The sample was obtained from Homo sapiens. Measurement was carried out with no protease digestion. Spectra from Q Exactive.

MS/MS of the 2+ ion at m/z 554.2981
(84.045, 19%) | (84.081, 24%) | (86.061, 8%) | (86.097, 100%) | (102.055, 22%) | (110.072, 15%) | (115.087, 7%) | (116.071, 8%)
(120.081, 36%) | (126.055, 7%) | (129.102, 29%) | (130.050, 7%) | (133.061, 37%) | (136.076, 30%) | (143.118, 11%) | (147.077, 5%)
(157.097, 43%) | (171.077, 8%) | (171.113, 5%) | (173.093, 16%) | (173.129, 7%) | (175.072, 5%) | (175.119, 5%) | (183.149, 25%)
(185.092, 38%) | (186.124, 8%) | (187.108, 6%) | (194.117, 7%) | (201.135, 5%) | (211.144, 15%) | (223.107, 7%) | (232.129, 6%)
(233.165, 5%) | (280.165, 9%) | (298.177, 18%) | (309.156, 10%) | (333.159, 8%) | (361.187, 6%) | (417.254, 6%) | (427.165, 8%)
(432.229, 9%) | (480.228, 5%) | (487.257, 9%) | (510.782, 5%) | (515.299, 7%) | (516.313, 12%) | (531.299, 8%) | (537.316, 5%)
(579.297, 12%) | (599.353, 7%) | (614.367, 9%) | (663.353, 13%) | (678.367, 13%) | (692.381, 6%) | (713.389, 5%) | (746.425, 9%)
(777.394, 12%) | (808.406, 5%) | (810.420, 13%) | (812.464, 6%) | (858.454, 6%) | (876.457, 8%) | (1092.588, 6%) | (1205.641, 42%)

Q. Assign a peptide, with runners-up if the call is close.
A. SPLFM[+15.9949]GKVVN
Probability correct: 99%

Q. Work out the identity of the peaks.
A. 86.097 = Imm-L/I | 157.097 = a2 | 185.092 = b2 | 133.061 = y1 | 120.081 = Imm-F | 183.149 = internal PL-CO | 84.081 = Imm-K-NH3 | 298.177 = b3 | 211.144 = internal PL | 810.420 = y7 | 663.353 = y6 | 777.394 = b7 | 516.313 = y5 | 280.165 = b3-H2O | 746.425 = y7-CH4SO | 432.229 = internal M[+15.9949]GKV | 876.457 = b8 | 333.159 = internal M[+15.9949]GK | 186.124 = internal GK | 599.353 = y6-CH4SO | 232.129 = y2 | 812.464 = b8-CH4SO | 858.454 = b8-H2O | 480.228 = internal FM[+15.9949]GK | 510.782 = y9^2

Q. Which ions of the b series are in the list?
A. b2, b3, b7 and b8.

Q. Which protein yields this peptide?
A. Alpha-1-antitrypsin (SERPINA1, P01009), residues 405 to 414.

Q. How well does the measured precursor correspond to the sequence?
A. Calculated m/z 554.2970 implies an error of +2.0 ppm.

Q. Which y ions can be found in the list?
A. y1, y2, y5, y6, y7 and y9.